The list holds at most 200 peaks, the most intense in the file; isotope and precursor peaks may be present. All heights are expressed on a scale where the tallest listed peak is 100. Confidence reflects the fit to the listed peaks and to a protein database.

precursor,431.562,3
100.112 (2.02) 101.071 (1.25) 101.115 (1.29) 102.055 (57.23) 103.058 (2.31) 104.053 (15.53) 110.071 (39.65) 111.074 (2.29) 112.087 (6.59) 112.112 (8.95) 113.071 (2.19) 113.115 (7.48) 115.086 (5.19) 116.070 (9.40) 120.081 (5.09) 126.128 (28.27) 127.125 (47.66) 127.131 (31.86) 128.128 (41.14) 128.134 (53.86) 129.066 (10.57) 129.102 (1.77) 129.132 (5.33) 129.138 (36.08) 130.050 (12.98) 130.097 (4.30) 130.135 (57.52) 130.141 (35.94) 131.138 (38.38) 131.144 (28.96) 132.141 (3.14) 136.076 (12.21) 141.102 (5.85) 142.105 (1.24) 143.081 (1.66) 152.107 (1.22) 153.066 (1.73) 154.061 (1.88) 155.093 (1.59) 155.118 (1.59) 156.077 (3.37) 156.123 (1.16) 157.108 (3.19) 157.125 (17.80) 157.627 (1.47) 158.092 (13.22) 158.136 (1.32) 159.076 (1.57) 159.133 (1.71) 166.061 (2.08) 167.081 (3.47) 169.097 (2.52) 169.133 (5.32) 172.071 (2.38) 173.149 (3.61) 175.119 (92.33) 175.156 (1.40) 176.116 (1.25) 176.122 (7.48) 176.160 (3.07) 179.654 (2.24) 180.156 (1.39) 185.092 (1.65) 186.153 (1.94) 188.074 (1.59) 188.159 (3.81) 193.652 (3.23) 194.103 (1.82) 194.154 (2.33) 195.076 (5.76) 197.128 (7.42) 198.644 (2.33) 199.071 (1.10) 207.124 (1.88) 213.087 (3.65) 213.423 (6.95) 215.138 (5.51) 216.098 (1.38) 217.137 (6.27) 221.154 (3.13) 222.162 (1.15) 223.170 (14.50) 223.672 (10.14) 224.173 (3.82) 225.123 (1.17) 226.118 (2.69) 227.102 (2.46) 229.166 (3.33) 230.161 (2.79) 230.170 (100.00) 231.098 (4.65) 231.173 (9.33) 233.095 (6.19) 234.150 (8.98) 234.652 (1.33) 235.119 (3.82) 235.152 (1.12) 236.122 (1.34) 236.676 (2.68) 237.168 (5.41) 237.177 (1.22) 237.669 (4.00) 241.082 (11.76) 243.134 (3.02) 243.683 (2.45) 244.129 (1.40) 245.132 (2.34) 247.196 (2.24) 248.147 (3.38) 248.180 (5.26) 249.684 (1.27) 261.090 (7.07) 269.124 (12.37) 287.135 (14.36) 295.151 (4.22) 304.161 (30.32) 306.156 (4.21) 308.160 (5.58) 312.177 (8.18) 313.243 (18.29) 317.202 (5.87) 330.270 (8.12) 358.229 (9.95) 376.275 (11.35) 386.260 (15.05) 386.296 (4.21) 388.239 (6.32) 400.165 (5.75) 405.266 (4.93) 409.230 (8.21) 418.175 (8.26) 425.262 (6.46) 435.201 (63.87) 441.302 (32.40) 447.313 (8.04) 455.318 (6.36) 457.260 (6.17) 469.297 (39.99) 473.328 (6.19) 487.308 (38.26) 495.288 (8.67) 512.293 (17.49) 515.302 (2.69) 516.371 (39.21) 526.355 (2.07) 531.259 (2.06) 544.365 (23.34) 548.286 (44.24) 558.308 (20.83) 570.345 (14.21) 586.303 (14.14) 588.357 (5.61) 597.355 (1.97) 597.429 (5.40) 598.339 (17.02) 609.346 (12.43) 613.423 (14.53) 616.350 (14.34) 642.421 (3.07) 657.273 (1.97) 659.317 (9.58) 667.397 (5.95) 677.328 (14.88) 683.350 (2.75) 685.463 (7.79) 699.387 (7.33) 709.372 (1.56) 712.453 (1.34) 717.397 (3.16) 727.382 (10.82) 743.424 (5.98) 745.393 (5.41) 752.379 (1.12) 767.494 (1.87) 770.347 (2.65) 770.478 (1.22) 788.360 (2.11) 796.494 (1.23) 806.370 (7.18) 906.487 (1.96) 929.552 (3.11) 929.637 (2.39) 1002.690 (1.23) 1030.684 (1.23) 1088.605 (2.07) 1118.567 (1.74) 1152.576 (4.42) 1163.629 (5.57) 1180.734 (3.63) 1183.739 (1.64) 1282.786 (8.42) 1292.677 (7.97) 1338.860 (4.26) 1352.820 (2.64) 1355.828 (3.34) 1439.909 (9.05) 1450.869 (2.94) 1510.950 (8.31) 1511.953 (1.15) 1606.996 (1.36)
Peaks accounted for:
175.119  y(1) +R
304.161  y(2) +E
435.201  y(3) +M
548.286  y(4) +L
677.328  y(5) +E
806.370  y(6) +E
1163.629  y(7) +K[TMT6plex]
487.308  b(2) +EK[TMT6plex]
616.350  b(3) +E
745.393  b(4) +E
1118.567  b(7) +LME
157.108  y(1)-H2O
158.092  y(1)-NH3
287.135  y(2)-NH3
418.175  y(3)-NH3
531.259  y(4)-NH3
659.317  y(5)-H2O
788.360  y(6)-H2O
469.297  b(2)-H2O
598.339  b(3)-H2O
727.382  b(4)-H2O
102.055  a(1)
588.357  a(3)
717.397  a(4)
1292.677  precursor
104.053  immonium M
112.087  immonium R-NH3
230.170  cleaved tag
126.128  tag reporter
127.125  tag reporter
127.131  tag reporter
128.128  tag reporter
128.134  tag reporter
129.132  tag reporter
129.138  tag reporter
130.135  tag reporter
130.141  tag reporter
131.138  tag reporter
131.144  tag reporter
103.058  a(1) 13C
132.141  tag reporter 13C
176.122  y(1) 13C
231.173  cleaved tag 13C
Possible identities:
* EK[TMT6plex]EELMER [0.99]
Mods: a TMT 6/10/11-plex tag on K2
Elemental formula: C51[13C]4H94N13[15N]O19S
Intensity explained: 55%
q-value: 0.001
Precursor neutral mass: 1291.664 Da

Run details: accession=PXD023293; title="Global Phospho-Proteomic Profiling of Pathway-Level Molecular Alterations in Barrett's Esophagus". Sample origin: Homo sapiens. Protein digestion was performed with trypsin. Mass spectrometer: Q Exactive HF-X. Fragment m/z values are singly charged equivalents where a charge could be assigned, and as recorded otherwise.